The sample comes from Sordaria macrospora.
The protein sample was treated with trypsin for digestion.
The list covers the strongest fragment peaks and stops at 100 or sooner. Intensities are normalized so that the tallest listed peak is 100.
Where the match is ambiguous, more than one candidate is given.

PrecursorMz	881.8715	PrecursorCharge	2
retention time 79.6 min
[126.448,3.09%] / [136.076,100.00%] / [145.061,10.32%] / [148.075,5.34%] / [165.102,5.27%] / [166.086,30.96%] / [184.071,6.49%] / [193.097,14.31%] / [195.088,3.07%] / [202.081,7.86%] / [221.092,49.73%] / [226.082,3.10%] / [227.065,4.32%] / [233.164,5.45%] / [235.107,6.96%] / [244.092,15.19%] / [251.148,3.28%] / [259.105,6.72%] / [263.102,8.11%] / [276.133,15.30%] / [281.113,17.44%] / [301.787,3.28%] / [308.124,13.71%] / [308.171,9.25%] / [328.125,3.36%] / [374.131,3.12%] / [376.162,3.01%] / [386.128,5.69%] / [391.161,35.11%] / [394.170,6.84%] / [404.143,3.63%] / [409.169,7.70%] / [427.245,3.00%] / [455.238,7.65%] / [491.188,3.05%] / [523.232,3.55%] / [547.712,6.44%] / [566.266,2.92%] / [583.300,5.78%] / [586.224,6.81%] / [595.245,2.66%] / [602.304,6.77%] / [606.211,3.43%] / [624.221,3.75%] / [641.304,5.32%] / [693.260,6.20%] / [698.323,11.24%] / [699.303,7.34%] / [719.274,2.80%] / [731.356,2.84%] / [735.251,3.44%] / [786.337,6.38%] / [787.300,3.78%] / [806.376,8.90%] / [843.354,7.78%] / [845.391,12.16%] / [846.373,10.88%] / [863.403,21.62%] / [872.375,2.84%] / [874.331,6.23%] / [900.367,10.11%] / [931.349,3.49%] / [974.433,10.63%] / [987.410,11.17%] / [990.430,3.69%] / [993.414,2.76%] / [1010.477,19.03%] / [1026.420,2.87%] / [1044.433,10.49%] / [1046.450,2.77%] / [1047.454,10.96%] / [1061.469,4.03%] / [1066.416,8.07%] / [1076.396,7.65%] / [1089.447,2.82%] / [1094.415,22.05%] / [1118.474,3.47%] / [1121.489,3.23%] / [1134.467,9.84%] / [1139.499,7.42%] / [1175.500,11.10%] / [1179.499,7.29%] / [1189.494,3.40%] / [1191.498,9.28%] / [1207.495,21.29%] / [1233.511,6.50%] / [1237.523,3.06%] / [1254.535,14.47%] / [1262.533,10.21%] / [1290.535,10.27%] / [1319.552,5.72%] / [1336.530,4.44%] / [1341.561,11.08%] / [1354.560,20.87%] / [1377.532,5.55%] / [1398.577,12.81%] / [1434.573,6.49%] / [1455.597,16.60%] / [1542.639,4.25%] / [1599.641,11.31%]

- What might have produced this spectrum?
  YGSGGSDEFGHLFQDF
Confidence in the match: high

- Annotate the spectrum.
  136.076 imm. Y | 221.092 b2 | 391.161 y3-H2O | 166.086 y1 | 1094.415 b11 | 863.403 y7 | 1207.495 b12 | 1354.560 b13 | 1010.477 y8 | 281.113 y2 | 1455.597 y13 | 276.133 internal FQ | 244.092 internal QD | 1254.535 y10 | 193.097 a2 | 308.124 b3 | 1398.577 y12 | 845.391 y7-H2O | 1599.641 y15 | 1341.561 y11 | 846.373 y7-NH3 | 145.061 internal GS | 308.171 internal GHL | 806.376 y6 | 263.102 y2-H2O | 1066.416 a11 | 202.081 internal GSG | 409.169 y3 | 455.238 internal FGHL | 1076.396 b11-H2O | 1139.499 y9 | 1179.499 a12 | 259.105 internal GSGG | 184.071 internal GSG-H2O | 547.712 b11++ | 148.075 y1-H2O | 1336.530 b13-H2O | 1542.639 y14 | 624.221 b7 | 735.251 b8-H2O | 606.211 b7-H2O | 1189.494 b12-H2O | 251.148 internal HL | 1121.489 y9-H2O | 195.088 internal GH | 1237.523 y10-NH3 | 491.188 b6-H2O | 595.245 b12-H2O++

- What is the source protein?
  cAMP-dependent protein kinase (SMACR_07080, A0A8S8ZHK5), residues 519 to 534.

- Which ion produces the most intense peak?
  The ion imm. Y accounts for m/z 136.076: the immonium ion of tyrosine.

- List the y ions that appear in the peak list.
  y1, y2, y3, y6, y7, y8, y9, y10, y11, y12, y13, y14 and y15.

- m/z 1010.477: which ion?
  What appears at m/z 1010.477 is y8, namely the last 8 residues (FGHLFQDF), charge 1+.